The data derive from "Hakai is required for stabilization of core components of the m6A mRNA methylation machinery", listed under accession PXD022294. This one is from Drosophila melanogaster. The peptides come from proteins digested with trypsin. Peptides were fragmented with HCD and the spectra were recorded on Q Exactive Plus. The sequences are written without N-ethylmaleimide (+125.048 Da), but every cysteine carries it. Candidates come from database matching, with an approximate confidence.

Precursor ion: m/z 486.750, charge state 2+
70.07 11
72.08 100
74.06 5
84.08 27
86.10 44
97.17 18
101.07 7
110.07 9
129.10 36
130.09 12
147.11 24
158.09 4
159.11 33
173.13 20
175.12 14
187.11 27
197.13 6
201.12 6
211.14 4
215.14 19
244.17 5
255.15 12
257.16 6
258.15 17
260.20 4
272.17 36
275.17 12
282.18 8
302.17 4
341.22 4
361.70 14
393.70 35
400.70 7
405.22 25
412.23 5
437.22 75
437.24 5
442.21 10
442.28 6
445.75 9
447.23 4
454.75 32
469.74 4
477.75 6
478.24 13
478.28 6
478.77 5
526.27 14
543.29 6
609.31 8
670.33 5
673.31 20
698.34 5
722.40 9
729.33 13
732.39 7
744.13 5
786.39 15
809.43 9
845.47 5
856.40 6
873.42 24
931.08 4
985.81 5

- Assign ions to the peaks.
  y1 +K = 147.11; y2 +Q = 275.17; y3 +H = 412.23; y4 +N = 526.27; y5 +M(+15.99) = 673.31; y6 +L = 786.39; y6++ = 393.70; y7 +S = 873.42; y7++ = 437.22; b2 +VS = 187.11; b4 +LM(+15.99) = 447.23; y1-H2O = 129.10; y1-NH3 = 130.09; y2-H2O = 257.16; y2-NH3 = 258.15; y5-CH4SO = 609.31; y6-CH4SO = 722.40; y6-CH4SO++ = 361.70; y7-CH4SO = 809.43; y7-NH3 = 856.40; y7-CH4SO++ = 405.22; b3-H2O = 282.18; a2 = 159.11; p-CH4SO++ = 454.75; p-H2O++ = 477.75; p-NH3++ = 478.24; int(SL-CO) = 173.13; int(SL) = 201.12; imm. V = 72.08; imm. K-NH3 = 84.08; imm. L/I = 86.10; imm. Q = 101.07; imm. H = 110.07

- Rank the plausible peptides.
  VSLM(+15.99)NHQK
Posterior probability: 0.99
Lower-ranked matches: -

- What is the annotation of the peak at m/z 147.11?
  m/z 147.11 represents y1, namely the last residue (K), charge 1+.

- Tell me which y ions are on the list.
  y1, y2, y3, y4, y5, y6 and y7.